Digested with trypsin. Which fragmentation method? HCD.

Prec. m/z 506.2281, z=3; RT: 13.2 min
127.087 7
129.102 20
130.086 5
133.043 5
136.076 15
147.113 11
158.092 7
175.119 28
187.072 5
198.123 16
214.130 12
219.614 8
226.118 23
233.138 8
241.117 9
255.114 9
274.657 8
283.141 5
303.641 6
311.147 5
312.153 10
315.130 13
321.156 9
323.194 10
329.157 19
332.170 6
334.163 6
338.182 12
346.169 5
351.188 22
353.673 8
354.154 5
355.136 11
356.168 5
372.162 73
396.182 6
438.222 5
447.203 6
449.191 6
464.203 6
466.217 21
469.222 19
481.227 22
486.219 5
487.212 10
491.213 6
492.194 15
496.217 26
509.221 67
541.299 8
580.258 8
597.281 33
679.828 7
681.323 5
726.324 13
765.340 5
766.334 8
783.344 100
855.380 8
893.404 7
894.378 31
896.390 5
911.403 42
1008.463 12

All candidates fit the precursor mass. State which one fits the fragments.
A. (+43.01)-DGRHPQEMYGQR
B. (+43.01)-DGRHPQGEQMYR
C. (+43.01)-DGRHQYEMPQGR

Option B: (+43.01)-DGRHPQGEQMYR. The b and y ions that match come to 9 for A, 14 for B and 6 for C.

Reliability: very high, 99%
Peak identities:
175.119	y1
338.182	y2
469.222	y3
597.281	y4
726.324	y5
783.344	y6
911.403	y7
1008.463	y8
679.828	y11^2
372.162	b3
509.221	b4
255.114	b4^2
303.641	b5^2
396.182	b7^2
158.092	y1-NH3
321.156	y2-NH3
580.258	y4-NH3
765.340	y6-H2O
894.378	y7-NH3
447.203	y7-H2O^2
496.217	y8-NH3^2
354.154	b3-H2O
355.136	b3-NH3
491.213	b4-H2O
492.194	b4-NH3
481.227	a4
187.072	GE internal
198.123	PQ-CO internal
214.130	GR internal
226.118	PQ internal
283.141	PQG internal
315.130	QGE internal
351.188	GRH internal
136.076	Imm-Y